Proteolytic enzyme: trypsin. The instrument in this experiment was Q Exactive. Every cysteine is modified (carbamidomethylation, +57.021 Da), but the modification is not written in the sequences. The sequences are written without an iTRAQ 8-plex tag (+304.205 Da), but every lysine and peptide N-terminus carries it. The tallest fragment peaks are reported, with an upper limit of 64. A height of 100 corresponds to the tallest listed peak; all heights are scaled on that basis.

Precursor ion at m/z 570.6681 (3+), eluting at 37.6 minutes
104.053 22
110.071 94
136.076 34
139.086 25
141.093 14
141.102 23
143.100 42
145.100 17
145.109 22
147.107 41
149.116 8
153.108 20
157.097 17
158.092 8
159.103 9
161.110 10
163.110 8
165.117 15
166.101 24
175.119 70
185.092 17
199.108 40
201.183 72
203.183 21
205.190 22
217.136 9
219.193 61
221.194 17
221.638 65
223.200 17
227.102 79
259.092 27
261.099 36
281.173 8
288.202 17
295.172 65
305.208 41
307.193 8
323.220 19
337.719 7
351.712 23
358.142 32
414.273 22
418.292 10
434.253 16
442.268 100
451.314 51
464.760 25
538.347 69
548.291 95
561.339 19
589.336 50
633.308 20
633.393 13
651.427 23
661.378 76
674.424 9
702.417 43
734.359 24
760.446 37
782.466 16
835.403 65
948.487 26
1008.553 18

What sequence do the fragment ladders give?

The precursor is at m/z 570.6681, its charge is 3+, and its neutral mass is 1708.982 Da.

y series | from C-terminus | start H2O + H+ (19.018):
y1 451.314: +432.296 = K(+304.21)
y2 538.347: +87.033 = S
y3 651.427: +113.080 = L/I
y4 782.466: +131.039 = M
y6 1008.553: +226.087 = possibly E + P
What remains between the final y ion and the whole peptide (MH+)? 701.44 = residues left unassigned

b series (read from the N-terminus; start 1.007, a proton):
b1 442.268: +441.261 = H with the terminal +304.21
b2 589.336: +147.068 = F
b3 702.417: +113.081 = L/I

These steps get as far as HFL[226.087]MLSK, leaving the gaps open. L stands for leucine or isoleucine, which have the same mass.

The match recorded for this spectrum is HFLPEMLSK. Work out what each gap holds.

PE accounts for the 226.087 gap (calc. 226.095).
Calculated mass 1708.980 Da; observed 1708.982 Da.

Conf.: firm
Explained peaks: 104.053 Imm-M, 110.071 Imm-H, 221.638 b(1) 2+, 295.172 b(2) 2+, 305.208 cleaved tag, 351.712 b(3) 2+, 358.142 int. PEM, 414.273 a(1), 442.268 b(1), 451.314 y(1), 464.760 b(5) 2+, 538.347 y(2), 561.339 a(2), 589.336 b(2), 651.427 y(3), 674.424 a(3), 702.417 b(3), 782.466 y(4), 1008.553 y(6)